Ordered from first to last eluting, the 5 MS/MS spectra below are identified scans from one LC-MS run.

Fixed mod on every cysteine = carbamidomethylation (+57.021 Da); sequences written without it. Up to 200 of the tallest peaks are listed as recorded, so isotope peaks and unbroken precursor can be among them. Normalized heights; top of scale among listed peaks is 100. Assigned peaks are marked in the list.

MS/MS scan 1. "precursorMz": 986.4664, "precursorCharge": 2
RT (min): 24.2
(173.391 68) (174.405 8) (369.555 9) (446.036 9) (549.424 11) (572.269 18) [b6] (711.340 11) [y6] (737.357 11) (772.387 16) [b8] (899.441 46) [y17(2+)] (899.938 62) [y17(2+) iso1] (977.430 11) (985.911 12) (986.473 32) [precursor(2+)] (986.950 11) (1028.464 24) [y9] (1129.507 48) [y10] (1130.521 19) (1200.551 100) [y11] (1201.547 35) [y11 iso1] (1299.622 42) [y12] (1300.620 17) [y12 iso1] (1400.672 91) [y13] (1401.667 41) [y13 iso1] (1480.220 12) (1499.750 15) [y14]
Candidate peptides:
1) SSPSNVTVATSTETYSGQR [strong, 90%]

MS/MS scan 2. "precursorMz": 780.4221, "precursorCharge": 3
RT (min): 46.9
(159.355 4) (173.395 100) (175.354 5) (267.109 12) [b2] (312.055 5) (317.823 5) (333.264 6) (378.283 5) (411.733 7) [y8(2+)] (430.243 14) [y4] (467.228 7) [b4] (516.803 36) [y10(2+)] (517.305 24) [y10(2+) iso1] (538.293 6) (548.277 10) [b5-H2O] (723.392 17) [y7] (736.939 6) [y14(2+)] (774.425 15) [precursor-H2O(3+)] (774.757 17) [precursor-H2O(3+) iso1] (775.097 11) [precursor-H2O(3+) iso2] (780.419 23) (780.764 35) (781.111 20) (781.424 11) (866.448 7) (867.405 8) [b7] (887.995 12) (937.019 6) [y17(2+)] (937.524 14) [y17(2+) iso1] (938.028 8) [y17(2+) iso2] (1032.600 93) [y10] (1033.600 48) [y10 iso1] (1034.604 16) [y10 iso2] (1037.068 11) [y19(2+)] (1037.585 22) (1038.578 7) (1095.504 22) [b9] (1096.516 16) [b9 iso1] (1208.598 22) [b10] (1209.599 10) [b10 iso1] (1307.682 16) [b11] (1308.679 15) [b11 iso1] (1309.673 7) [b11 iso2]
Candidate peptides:
1) EHSLVDWLDLVPLVGHVPSAR [strong, 90%]

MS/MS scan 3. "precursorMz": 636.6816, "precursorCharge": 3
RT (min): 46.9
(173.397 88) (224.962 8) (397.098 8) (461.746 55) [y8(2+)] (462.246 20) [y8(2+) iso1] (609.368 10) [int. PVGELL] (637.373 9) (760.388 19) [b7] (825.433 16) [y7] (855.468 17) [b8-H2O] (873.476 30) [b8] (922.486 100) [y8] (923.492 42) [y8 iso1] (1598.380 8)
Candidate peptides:
1) IYTPVGELLPGMSYLVR [strong, 90%]

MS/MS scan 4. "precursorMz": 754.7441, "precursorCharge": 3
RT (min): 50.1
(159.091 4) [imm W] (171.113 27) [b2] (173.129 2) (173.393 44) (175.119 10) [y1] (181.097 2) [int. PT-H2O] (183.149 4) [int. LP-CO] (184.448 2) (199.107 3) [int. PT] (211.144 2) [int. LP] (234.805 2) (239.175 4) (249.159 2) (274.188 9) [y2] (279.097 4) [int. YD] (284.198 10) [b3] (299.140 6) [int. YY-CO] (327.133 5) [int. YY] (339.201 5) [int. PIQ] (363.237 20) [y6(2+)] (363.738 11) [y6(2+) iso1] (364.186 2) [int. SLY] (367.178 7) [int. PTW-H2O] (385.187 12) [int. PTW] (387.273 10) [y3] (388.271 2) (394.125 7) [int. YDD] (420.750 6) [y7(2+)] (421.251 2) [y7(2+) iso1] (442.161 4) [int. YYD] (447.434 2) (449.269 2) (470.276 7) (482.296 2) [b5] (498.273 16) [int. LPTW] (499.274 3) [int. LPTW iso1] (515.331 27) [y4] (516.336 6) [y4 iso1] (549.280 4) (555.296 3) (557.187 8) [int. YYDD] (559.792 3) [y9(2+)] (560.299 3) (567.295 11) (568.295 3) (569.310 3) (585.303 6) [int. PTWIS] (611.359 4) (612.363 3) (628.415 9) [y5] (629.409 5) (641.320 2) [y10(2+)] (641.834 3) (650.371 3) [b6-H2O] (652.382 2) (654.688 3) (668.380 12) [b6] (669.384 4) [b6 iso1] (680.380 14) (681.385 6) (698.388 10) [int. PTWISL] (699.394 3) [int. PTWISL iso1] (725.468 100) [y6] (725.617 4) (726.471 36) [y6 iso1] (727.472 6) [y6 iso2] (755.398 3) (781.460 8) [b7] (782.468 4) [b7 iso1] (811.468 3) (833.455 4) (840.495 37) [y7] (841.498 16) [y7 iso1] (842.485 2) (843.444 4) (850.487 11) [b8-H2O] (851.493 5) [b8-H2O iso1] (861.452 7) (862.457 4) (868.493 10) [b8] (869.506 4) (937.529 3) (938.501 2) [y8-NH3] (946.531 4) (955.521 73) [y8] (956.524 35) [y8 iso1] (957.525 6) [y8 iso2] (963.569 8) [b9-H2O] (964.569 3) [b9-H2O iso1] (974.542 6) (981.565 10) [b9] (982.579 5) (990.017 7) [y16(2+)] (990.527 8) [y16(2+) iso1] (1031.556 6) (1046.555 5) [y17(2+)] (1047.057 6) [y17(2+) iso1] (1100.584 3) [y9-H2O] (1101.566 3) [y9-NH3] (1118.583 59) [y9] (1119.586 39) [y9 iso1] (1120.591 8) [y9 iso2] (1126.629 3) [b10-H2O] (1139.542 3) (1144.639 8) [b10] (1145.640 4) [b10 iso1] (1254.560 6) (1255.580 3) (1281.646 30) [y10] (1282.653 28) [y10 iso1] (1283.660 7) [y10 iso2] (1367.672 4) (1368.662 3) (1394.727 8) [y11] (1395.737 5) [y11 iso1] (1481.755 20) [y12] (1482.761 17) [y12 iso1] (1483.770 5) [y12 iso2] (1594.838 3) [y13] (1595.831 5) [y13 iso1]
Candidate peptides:
1) AVLPTWISLYYDDPIQIVR [very strong, 99%]

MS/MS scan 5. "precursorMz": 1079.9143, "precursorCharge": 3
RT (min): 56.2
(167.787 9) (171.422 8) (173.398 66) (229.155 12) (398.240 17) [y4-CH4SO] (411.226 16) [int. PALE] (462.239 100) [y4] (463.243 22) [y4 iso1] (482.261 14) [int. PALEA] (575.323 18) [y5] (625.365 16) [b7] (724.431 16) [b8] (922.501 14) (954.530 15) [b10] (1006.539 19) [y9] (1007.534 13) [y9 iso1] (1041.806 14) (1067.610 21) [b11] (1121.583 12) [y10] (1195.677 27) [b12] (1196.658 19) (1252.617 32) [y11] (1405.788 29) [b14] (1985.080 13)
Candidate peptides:
1) GLGAQVVVTEIQPLPALEAVMDGFQVLPM[+15.9949]AK [strong, 90%]

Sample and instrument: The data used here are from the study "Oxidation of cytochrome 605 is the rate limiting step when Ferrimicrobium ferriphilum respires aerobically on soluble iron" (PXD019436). The origin of the sample is Ferrimicrobium acidiphilum DSM 19497. Sample conditions: run type: fraction series; strain: DSM 19497; material: cells; fraction: basic reverse phase fraction 05. Enzyme: trypsin. The instrument in this experiment was Orbitrap Fusion; ions were fragmented by HCD.